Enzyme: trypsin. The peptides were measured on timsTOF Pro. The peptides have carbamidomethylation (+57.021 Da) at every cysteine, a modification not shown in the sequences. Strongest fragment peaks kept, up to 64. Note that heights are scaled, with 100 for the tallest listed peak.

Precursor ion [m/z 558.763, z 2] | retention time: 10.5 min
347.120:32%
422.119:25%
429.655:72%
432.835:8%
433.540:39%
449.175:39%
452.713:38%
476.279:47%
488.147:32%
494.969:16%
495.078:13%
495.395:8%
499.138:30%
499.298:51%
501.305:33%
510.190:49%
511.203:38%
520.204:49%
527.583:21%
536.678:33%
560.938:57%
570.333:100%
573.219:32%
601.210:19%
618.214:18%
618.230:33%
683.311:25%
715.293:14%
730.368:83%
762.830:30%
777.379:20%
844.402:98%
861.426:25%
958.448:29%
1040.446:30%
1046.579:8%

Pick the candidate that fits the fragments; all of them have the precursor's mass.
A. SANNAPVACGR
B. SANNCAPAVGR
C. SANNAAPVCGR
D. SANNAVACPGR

Best fit: B

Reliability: 99%
Fragment annotation: [(499.30, "y5+"), (570.33, "y6+"), (601.21, "b6-NH3+"), (618.23, "b6+"), (715.29, "b7+"), (730.37, "y7+"), (844.40, "y8+"), (958.45, "y9+")]